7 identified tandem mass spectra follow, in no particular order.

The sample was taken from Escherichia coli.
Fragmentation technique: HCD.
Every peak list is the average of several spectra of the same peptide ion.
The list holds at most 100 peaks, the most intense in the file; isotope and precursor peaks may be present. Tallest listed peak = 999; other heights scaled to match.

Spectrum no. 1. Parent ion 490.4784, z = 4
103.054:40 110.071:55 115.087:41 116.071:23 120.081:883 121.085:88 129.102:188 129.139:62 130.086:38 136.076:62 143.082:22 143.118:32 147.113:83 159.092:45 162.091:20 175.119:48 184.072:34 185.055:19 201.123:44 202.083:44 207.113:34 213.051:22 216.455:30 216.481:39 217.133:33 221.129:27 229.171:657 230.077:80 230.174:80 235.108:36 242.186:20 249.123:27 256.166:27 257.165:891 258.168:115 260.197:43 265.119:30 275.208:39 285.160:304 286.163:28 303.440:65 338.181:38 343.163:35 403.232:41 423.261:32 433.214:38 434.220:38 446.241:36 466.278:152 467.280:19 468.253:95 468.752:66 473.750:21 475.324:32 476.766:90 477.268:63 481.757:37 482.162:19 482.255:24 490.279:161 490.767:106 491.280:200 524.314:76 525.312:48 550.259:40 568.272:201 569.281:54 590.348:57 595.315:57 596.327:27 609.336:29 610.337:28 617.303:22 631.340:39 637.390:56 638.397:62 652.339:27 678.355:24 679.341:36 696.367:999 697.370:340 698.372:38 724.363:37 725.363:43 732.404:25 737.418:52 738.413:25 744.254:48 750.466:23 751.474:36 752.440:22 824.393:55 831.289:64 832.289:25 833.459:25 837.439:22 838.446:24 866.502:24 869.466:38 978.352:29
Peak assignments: 147.11 (y1 +K); 275.21 (y2 +K); 475.32 (y4 +SL); 590.35 (y5 +D); 737.42 (y6 +F); 235.11 (b2 +FS); 978.35 (b8); 129.10 (y1-H2O); 130.09 (y1-NH3); 207.11 (a2); 110.07 (H immonium); 120.08 (F immonium); 121.09 (F immonium 13C); 738.41 (y6 13C)
Top hit: FSDFDHNDPFFDSLKK
Certainty: near certain, 99%

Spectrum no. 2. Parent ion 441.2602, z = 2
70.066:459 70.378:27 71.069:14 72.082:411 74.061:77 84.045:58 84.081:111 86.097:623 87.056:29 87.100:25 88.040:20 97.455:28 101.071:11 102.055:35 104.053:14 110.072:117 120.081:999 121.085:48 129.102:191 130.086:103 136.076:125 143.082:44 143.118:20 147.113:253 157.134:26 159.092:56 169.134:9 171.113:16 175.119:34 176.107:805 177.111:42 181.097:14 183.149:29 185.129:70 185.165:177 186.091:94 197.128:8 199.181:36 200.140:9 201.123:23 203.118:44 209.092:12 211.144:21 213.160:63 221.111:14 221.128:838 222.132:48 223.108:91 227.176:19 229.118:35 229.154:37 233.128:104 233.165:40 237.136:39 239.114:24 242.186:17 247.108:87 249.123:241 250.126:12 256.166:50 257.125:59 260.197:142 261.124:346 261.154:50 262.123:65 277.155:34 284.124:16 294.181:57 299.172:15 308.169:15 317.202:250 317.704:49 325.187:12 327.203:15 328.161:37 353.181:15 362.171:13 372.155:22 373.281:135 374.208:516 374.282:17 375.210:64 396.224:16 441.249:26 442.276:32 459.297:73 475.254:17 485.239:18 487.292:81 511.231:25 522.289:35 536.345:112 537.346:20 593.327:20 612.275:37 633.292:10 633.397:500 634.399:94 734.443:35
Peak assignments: 147.11 (y1 +K); 260.20 (y2 +I); 373.28 (y3 +L); 536.35 (y4 +Y); 633.40 (y5 +P); 317.20 (y5++); 734.44 (y6 +T); 249.12 (b2 +FT); 129.10 (y1-H2O); 130.09 (y1-NH3); 242.19 (y2-H2O); 221.13 (a2); 199.18 (int(LI-CO)); 227.18 (int(LI)); 233.13 (int(PY-CO)); 261.12 (int(PY)); 277.16 (int(YL)); 362.17 (int(TPY)); 374.21 (int(PYL)); 475.25 (int(TPYL)); 487.29 (int(PYLI)); 70.07 (P immonium); 74.06 (T immonium); 84.08 (K-NH3 immonium); 86.10 (L/I immonium); 120.08 (F immonium); 136.08 (Y immonium); 71.07 (P immonium 13C); 87.10 (L/I immonium 13C); 121.09 (F immonium 13C); 222.13 (a2 13C); 250.13 (b2 13C); 262.12 (int(PY) 13C); 317.70 (y5++ 13C); 374.28 (y3 13C); 375.21 (int(PYL) 13C); 537.35 (y4 13C); 634.40 (y5 13C)
Top hit: FTPYLIK
Certainty: near certain, 99%

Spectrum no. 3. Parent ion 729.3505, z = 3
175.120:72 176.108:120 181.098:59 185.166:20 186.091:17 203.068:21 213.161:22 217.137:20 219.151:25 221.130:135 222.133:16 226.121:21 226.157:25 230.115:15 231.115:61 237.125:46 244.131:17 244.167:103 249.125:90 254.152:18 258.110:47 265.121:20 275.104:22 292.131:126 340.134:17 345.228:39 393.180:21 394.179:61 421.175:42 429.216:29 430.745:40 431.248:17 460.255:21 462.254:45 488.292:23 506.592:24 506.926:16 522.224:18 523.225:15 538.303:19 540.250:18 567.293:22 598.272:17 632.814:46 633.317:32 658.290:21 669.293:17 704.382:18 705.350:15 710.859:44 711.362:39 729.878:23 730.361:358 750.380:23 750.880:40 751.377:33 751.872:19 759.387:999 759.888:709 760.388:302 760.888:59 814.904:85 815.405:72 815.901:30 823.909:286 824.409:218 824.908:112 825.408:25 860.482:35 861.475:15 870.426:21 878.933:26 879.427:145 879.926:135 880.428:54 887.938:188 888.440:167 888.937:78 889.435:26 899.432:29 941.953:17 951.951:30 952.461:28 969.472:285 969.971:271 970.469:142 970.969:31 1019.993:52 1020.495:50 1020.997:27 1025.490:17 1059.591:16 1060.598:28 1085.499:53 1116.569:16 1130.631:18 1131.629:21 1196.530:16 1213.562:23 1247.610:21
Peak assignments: 175.12 (y1 +R); 462.25 (y4 +GVM); 704.38 (y6 +LE); 860.48 (y7 +R); 430.75 (y7++); 567.29 (y10++ +SAD); 632.81 (y11++ +M); 710.86 (y13++ +GV); 759.39 (y14++ +P); 823.91 (y15++ +E); 887.94 (y16++ +Q); 969.47 (y17++ +Y); 1019.99 (y18++ +T); 249.13 (b2 +FT); 540.25 (b4 +YQ); 669.29 (b5 +E); 750.38 (y14-H2O++); 750.88 (y14-NH3++); 814.90 (y15-H2O++); 878.93 (y16-H2O++); 879.43 (y16-NH3++); 231.12 (b2-H2O); 394.18 (b3-H2O); 221.13 (a2); 230.12 (int(QE-CO)); 237.13 (int(TY-CO)); 254.15 (int(PGV)); 258.11 (int(QE)); 265.12 (int(TY)); 292.13 (int(YQ)); 393.18 (int(TYQ)); 421.18 (int(YQE)); 522.22 (int(TYQE)); 222.13 (a2 13C); 431.25 (y7++ 13C); 633.32 (y11++ 13C); 711.36 (y13++ 13C); 751.38 (y14-NH3++ 13C); 751.87 (y14-NH3++ 13C2); 759.89 (y14++ 13C); 760.39 (y14++ 13C2); 760.89 (y14++ 13C3); 815.41 (y15-H2O++ 13C); 815.90 (y15-H2O++ 13C2); 824.41 (y15++ 13C); 824.91 (y15++ 13C2); 825.41 (y15++ 13C3); 861.48 (y7 13C); 879.93 (y16-NH3++ 13C); 880.43 (y16-NH3++ 13C2); 888.44 (y16++ 13C); 888.94 (y16++ 13C2); 889.44 (y16++ 13C3); 969.97 (y17++ 13C); 970.47 (y17++ 13C2); 970.97 (y17++ 13C3); 1020.50 (y18++ 13C); 1021.00 (y18++ 13C2)
Top hit: FTYQEPGVMSADRLEGVMR
Certainty: near certain, 99%

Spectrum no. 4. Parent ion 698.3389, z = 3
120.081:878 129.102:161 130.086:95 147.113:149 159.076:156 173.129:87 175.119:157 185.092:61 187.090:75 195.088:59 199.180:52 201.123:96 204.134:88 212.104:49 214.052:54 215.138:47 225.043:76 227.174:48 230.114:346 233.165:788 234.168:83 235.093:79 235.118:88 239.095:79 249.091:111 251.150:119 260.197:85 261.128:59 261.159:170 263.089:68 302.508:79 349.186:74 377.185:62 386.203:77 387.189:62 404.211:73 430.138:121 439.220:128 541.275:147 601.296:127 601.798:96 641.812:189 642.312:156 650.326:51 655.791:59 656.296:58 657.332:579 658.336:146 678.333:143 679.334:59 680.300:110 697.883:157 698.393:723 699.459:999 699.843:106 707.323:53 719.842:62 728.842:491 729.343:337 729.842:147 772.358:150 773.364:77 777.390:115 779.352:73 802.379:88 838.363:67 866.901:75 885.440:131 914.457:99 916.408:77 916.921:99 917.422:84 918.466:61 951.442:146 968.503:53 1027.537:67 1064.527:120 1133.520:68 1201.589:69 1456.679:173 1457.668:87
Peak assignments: 147.11 (y1 +K); 404.21 (y3 +QE); 541.28 (y4 +H); 678.33 (y5 +H); 777.39 (y6 +V); 914.46 (y7 +H); 1027.54 (y8 +I); 680.30 (y11++ +GC(cam)D); 1456.68 (y12 +P); 728.84 (y12++); 802.38 (y13++ +F); 916.92 (y16++ +TGA); 261.16 (b2 +FI); 951.44 (b9); 129.10 (y1-H2O); 130.09 (y1-NH3); 386.20 (y3-H2O); 387.19 (y3-NH3); 719.84 (y12-H2O++); 233.17 (a2); 159.08 (int(TG)); 212.10 (int(TGA-H2O)); 215.14 (int(IT)); 230.11 (int(TGA)); 251.15 (int(IH)); 377.19 (int(TGAF)); 430.14 (int(PGC(cam)D)); 120.08 (F immonium); 234.17 (a2 13C); 679.33 (y5 13C); 729.34 (y12++ 13C); 729.84 (y12++ 13C2); 917.42 (y16++ 13C); 1457.67 (y12 13C)
Top hit: FITGAFPGC(cam)DIHVHHQEK
Certainty: near certain, 99%

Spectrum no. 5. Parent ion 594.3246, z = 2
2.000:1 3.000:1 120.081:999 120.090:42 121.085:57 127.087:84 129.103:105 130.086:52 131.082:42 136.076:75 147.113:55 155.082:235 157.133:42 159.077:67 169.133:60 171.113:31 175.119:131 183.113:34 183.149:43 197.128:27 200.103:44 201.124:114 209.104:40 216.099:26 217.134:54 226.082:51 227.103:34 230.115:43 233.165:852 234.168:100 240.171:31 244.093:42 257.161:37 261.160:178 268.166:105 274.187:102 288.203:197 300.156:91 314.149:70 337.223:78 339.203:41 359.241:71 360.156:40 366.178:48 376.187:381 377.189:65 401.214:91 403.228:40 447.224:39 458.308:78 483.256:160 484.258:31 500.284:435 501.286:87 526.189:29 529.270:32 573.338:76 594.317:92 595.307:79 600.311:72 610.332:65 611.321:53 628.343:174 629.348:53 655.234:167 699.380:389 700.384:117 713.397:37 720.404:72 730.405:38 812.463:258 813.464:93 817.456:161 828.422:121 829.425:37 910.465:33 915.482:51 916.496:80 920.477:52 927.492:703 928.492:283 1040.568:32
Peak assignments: 274.19 (y2 +RV); 403.23 (y3 +E); 500.28 (y4 +P); 628.34 (y5 +Q); 699.38 (y6 +A); 812.46 (y7 +L); 927.49 (y8 +D); 1040.57 (y9 +I); 261.16 (b2 +FI); 376.19 (b3 +D); 257.16 (y2-NH3); 483.26 (y4-NH3); 610.33 (y5-H2O); 611.32 (y5-NH3); 910.47 (y8-NH3); 233.17 (a2); 594.32 (p++); 200.10 (int(AQ)); 227.10 (int(PE)); 300.16 (int(DLA)); 120.08 (F immonium); 121.09 (F immonium 13C); 234.17 (a2 13C); 377.19 (b3 13C); 484.26 (y4-NH3 13C); 501.29 (y4 13C); 629.35 (y5 13C); 700.38 (y6 13C); 813.46 (y7 13C); 928.49 (y8 13C)
Top hit: FIDLAQPERV
Certainty: near certain, 99%

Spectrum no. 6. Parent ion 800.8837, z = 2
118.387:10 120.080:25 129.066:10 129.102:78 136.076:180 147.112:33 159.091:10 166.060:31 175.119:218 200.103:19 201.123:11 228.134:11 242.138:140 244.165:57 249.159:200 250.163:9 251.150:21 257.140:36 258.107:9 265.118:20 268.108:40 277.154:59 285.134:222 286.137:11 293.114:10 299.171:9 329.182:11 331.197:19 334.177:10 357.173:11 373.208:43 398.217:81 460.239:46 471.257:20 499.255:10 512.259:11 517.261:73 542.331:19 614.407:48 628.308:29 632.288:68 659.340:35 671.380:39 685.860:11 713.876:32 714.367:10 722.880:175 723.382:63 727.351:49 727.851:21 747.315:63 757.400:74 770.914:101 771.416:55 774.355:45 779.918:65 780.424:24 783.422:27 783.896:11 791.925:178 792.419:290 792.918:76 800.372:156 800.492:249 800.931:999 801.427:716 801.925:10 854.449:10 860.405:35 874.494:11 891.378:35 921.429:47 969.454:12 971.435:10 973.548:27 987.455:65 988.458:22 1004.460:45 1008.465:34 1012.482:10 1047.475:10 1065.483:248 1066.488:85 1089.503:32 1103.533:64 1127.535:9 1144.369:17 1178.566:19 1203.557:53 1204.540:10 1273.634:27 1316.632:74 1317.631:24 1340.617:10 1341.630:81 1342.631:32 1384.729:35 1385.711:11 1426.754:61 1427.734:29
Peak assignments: 147.11 (y1 +K); 244.17 (y2 +P); 331.20 (y3 +S); 460.24 (y4 +E); 517.26 (y5 +G); 632.29 (y6 +N(deam)); 747.32 (y7 +N(deam)); 860.41 (y8 +L); 1089.50 (y10 +TQ); 1203.56 (y11 +N); 1316.63 (y12 +L); 727.35 (y13++ +H); 285.13 (b2 +FH); 398.22 (b3 +L); 512.26 (b4 +N); 854.45 (b7 +TQL); 129.10 (y1-H2O); 499.26 (y5-H2O); 971.44 (y9-NH3); 257.14 (a2); 329.18 (int(LNT)); 357.17 (int(QLN(deam))); 120.08 (F immonium); 286.14 (b2 13C); 727.85 (y13++ 13C); 1204.54 (y11 13C); 1317.63 (y12 13C)
Top hit: FHLNTQLN(deam)N(deam)GESPK
Certainty: near certain, 99%

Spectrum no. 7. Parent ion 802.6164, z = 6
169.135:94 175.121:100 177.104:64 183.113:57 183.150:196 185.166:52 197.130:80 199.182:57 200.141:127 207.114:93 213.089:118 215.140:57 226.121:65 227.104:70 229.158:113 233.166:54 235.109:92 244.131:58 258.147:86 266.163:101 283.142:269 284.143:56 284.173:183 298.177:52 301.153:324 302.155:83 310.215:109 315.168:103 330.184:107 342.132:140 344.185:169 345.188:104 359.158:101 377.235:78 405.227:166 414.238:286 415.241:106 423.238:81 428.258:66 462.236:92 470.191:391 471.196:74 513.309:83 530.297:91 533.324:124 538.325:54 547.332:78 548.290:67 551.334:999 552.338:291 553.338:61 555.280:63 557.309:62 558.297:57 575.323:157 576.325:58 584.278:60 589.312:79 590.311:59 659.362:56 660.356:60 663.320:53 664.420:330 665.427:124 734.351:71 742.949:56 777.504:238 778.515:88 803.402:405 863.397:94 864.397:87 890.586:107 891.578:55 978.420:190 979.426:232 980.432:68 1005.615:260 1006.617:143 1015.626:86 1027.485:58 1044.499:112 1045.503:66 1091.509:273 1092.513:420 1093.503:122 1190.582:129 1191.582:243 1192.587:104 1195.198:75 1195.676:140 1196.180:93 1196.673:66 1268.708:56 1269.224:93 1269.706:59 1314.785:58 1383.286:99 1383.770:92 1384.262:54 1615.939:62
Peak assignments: 284.17 (y2 +HK); 551.33 (y5 +PGL); 664.42 (y6 +I); 777.50 (y7 +I); 890.59 (y8 +L); 1005.62 (y9 +D); 235.11 (b2 +FS); 462.24 (b4 +LN); 575.32 (b5 +L); 1044.50 (b9); 266.16 (y2-H2O); 330.18 (b3-H2O); 557.31 (b5-H2O); 558.30 (b5-NH3); 1027.49 (b9-NH3); 207.11 (a2); 547.33 (a5); 298.18 (int(PVT)); 302.16 (int(GIM)); 310.22 (int(PLV)); 315.17 (int(SLN)); 342.13 (int(PDE)); 405.23 (int(PGLH)); 428.26 (int(SLNL)); 470.19 (int(PDEQ)); 538.33 (int(PLVID)); 471.20 (int(PDEQ) 13C); 552.34 (y5 13C); 553.34 (y5 13C2); 576.33 (b5 13C); 665.43 (y6 13C); 778.52 (y7 13C); 891.58 (y8 13C); 1006.62 (y9 13C); 1045.50 (b9 13C)
Top hit: FSLNLPDEQIPLVIDKLHVALDGIMKPVTSGFGFIDLIIPGLHK
Certainty: very likely, 90%